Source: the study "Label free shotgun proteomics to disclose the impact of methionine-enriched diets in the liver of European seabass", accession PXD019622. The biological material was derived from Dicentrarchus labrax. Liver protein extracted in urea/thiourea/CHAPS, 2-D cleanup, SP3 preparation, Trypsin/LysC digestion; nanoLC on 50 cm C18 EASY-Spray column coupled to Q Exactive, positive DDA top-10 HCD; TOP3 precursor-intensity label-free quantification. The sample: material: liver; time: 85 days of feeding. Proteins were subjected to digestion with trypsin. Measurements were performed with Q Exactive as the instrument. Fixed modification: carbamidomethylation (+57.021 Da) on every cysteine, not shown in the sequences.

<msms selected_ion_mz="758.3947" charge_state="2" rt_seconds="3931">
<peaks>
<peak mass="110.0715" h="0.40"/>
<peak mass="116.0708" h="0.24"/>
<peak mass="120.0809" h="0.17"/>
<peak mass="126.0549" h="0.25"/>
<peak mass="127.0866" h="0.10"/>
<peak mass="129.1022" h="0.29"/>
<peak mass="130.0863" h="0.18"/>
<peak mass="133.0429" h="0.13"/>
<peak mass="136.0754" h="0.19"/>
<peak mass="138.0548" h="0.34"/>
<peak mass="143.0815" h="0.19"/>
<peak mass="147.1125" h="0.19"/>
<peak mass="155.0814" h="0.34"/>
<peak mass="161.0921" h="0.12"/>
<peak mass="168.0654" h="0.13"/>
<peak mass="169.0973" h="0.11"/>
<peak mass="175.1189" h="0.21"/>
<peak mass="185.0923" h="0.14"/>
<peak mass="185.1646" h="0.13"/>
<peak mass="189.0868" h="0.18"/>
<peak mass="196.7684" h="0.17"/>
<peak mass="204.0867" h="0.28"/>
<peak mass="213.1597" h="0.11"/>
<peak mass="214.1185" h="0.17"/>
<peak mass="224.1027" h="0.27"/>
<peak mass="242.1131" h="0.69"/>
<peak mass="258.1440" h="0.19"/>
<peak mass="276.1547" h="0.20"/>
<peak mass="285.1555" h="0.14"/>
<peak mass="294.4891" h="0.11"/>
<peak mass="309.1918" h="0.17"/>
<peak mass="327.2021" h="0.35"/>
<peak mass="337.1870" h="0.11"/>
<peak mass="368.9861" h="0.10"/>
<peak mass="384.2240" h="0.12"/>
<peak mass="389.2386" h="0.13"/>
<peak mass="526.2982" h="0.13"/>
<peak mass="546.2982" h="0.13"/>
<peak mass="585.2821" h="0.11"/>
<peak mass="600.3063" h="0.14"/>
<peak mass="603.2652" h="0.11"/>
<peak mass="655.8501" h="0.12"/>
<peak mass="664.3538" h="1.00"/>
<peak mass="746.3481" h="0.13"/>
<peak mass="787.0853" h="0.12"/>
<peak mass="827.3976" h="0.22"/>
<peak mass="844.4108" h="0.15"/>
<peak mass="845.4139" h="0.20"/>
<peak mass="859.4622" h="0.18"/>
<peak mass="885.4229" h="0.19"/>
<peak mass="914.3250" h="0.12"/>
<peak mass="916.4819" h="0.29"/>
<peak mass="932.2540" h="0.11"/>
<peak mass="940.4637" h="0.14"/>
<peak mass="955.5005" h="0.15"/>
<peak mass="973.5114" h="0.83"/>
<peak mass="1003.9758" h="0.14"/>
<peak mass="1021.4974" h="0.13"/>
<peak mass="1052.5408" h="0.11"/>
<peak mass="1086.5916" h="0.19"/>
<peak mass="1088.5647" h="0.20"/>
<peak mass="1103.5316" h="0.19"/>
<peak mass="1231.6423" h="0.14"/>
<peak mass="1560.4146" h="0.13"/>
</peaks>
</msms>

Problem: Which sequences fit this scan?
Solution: GNLKYFEFQLEK [very high, 99%]

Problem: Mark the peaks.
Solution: y1 = 147.1125 | y2 = 276.1547 | y3 = 389.2386 | y5 = 664.3538 | y7 = 940.4637 | y8 = 1103.5316 | y9 = 1231.6423 | b3 = 285.1555 | y1-H2O = 129.1022 | y1-NH3 = 130.0863 | y2-H2O = 258.1440 | imm. F = 120.0809 | imm. Y = 136.0754

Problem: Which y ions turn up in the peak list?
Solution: y1, y2, y3, y5, y7, y8 and y9.

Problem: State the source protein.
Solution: Prolyl 4-hydroxylase subunit alpha-1 (p4ha1b, A0A8C4NSG7), residues 245 to 256.

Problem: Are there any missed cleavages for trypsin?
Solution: Count: 1. Location: after K4.